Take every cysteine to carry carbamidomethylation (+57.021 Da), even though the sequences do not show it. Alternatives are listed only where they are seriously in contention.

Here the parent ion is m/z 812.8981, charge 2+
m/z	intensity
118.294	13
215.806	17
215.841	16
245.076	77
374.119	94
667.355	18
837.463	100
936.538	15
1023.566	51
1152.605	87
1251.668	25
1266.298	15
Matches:
1. DEEVESVGLFTLMR: near certain
Mods: none
Chemical formula: C70H113N17O25S
Error: +0.1 ppm
Explained intensity: 88%
Bond coverage: 7 of 13
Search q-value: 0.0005
Organism: Stylophora pistillata
Measured neutral mass: 1623.782 Da
Order not shown by the fragments: D1-E2, G8-L9, F10-R14
Ions assigned: 245.076 [b2], 374.119 [b3], 667.355 [y5], 837.463 [y7], 936.538 [y8], 1023.566 [y9], 1152.605 [y10], 1251.668 [y11]

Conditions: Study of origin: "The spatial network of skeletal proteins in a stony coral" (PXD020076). Sample organism: Stylophora pistillata. Sample details: material: skeleton (cleaned skeletal powder); treatment: BS3 cross-linking; extract: EDTA-soluble skeletal organic matrix. The peptides come from proteins digested with trypsin. MS instrument: Q Exactive HF.